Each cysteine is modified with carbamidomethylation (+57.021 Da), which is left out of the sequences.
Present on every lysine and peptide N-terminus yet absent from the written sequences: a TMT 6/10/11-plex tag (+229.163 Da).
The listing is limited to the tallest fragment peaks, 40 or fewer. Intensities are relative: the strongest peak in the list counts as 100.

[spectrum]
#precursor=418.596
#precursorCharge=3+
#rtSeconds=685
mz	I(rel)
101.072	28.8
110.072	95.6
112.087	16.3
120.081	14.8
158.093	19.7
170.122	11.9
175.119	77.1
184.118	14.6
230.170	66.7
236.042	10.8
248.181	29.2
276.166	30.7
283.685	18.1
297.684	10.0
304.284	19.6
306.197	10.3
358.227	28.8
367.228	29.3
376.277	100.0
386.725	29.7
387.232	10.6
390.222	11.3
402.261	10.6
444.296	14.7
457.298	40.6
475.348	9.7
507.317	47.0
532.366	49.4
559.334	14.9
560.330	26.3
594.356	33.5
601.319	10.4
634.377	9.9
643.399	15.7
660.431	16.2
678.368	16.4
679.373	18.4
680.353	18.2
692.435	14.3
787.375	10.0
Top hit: QVHQGVK (prob. 0.99)
Elemental formula: C50[13C]8H98N14[15N]2O14; Theoretical neutral mass: 1252.7658 Da; Intensity explained: 48%; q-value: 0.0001; Order taken from the database: none
Labelled peaks:
m/z 376.277: y1
m/z 110.072: Imm-H
m/z 230.170: intact tag
m/z 532.366: y3
m/z 457.298: b2
m/z 594.356: b3
m/z 101.072: Imm-Q
m/z 358.227: b1
m/z 660.431: y4
m/z 643.399: y4-NH3
m/z 390.222: b5^2
m/z 297.684: b3^2
m/z 475.348: y2

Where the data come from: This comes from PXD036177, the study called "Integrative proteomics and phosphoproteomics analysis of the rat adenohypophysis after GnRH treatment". The sample was sourced from Rattus norvegicus. Recorded for this sample: material: adenohypophysis; multiplexed conditions: negative control and GnRH (gonadorelin) treated. Protease for the digest: trypsin. Precursors were fragmented using HCD; instrument: Q Exactive HF.